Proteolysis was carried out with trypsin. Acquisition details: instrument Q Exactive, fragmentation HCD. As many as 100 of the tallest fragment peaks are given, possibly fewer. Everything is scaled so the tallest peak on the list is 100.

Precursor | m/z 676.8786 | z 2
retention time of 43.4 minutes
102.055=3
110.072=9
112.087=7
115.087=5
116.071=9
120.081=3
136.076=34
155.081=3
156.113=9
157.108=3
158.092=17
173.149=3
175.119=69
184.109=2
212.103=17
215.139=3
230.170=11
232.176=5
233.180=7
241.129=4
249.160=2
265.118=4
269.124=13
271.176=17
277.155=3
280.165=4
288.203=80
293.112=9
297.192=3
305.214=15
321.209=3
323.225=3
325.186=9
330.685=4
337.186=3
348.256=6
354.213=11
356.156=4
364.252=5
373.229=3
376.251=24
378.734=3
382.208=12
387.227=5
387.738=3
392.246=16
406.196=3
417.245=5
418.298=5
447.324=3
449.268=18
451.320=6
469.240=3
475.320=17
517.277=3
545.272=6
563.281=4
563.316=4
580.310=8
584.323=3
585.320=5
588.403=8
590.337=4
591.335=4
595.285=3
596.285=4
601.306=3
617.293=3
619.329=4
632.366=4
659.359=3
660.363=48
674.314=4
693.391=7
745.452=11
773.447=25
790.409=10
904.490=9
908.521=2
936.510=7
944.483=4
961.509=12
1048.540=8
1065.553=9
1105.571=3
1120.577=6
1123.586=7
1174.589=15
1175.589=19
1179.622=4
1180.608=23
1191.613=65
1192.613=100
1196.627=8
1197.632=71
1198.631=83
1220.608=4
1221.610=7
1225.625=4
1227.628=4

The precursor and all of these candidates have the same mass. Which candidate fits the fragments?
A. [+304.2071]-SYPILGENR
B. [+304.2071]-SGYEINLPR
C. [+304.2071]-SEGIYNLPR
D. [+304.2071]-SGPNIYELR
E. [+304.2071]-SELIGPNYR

Option D, [+304.2071]-SGPNIYELR. Count the b and y ions that match: 3 for A, 5 for B, 3 for C, 13 for D and 3 for E.

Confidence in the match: confident
Peaks accounted for: 102.06 (immonium E), 112.09 (immonium R-NH3), 136.08 (immonium Y), 157.11 (y1-H2O), 158.09 (y1-NH3), 175.12 (y1), 269.12 (int(GPN)), 271.18 (y2-NH3), 288.20 (y2), 305.21 (whole tag), 325.19 (int(PNI)), 364.25 (a1), 382.21 (int(GPNI)), 392.25 (b1), 406.20 (int(IYE)), 417.25 (y3), 449.27 (b2), 563.28 (y4-NH3), 580.31 (y4), 617.29 (int(PNIYE)), 632.37 (a4), 660.36 (b4), 693.39 (y5), 745.45 (a5), 773.45 (b5), 790.41 (y6-NH3), 904.49 (y7), 908.52 (a6), 936.51 (b6), 944.48 (y8-NH3), 961.51 (y8), 1065.55 (b7)